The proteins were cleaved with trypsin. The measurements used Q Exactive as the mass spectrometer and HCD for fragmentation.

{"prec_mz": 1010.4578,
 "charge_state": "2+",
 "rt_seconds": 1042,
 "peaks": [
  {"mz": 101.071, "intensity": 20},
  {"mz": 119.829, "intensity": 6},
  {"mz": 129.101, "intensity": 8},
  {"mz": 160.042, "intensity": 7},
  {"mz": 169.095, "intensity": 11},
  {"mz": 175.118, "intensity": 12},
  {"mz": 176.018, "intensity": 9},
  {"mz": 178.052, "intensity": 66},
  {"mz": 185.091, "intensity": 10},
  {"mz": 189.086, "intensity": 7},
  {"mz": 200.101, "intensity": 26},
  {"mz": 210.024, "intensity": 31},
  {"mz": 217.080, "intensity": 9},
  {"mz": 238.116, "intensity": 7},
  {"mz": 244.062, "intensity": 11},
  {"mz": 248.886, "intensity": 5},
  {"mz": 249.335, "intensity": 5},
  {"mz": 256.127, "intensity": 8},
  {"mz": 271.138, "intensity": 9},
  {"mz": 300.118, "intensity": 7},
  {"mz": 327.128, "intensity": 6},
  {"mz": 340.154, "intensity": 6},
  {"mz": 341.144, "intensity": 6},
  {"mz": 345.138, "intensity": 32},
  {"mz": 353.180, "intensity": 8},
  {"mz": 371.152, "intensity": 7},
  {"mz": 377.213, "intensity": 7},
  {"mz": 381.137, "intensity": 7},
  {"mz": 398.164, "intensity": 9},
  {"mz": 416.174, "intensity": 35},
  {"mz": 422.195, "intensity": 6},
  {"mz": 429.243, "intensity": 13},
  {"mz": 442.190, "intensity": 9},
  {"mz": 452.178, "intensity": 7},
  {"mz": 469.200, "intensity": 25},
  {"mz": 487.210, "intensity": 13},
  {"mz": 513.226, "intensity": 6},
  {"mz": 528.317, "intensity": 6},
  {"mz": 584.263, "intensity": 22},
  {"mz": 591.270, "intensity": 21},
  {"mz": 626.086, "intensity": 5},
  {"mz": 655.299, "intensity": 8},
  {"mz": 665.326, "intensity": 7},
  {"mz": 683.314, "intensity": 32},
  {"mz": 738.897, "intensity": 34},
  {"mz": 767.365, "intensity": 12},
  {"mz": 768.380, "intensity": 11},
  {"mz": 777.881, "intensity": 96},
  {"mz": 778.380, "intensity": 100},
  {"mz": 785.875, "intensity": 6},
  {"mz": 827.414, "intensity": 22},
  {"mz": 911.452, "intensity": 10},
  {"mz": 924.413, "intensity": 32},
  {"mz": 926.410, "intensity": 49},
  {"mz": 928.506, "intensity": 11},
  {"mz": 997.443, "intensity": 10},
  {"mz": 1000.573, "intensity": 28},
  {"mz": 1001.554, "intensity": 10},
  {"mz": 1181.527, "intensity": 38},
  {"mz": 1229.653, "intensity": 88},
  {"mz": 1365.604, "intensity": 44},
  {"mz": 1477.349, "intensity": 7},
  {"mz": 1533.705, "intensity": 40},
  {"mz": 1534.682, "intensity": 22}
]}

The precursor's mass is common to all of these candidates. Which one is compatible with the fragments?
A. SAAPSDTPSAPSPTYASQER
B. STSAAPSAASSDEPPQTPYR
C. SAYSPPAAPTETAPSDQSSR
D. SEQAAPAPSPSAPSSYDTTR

SEQAAPAPSPSAPSSYDTTR, listed as D.

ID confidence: 99%
Peak assignments: 101.071 (imm Q) | 175.118 (y1) | 189.086 (a2) | 217.080 (b2) | 238.116 (int. APS-H2O) | 256.127 (int. APS) | 271.138 (int. QAA) | 327.128 (b3-H2O) | 345.138 (b3) | 353.180 (int. PAPS) | 377.213 (y3) | 398.164 (b4-H2O) | 416.174 (b4) | 469.200 (b5-H2O) | 487.210 (b5) | 584.263 (b6) | 591.270 (y11^2) | 655.299 (b7) | 683.314 (y13^2) | 767.365 (y15^2) | 926.410 (y8) | 997.443 (y9) | 1181.527 (y11) | 1365.604 (b15) | 1533.705 (y15)